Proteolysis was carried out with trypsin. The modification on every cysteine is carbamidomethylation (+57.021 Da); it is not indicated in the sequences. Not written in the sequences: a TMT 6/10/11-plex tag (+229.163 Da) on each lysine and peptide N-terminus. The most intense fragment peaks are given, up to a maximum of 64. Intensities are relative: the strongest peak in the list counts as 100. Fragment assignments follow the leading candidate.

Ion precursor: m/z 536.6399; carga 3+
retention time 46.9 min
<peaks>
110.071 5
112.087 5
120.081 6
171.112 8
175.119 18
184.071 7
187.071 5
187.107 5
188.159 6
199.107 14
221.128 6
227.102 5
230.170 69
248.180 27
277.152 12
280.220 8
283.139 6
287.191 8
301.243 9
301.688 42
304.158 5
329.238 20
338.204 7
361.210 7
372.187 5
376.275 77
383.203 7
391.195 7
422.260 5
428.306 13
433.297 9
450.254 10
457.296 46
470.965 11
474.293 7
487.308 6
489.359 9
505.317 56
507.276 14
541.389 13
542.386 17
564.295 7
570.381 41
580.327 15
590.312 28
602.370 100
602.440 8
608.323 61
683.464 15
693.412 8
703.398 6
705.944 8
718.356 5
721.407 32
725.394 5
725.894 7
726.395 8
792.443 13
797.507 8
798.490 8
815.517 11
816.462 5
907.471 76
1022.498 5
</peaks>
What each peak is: 376.28 is y1 | 505.32 is y2 | 602.37 is y3 | 301.69 is y3++ | 816.46 is y5 | 287.19 is b1 | 450.25 is b2 | 507.28 is b3 | 608.32 is b4 | 721.41 is b5 | 792.44 is b6 | 907.47 is b7 | 487.31 is y2-H2O | 590.31 is b4-H2O | 703.40 is b5-H2O | 422.26 is a2 | 580.33 is a4 | 693.41 is a5 | 187.07 is int AD | 199.11 is int PE-CO | 227.10 is int PE | 230.17 is cleaved tag
Candidates, best first:
- GYGTLADVPEK - near certain, 99%
Elemental formula: C67[13C]8H120N14[15N]2O22
Precursor neutral mass: 1606.898 Da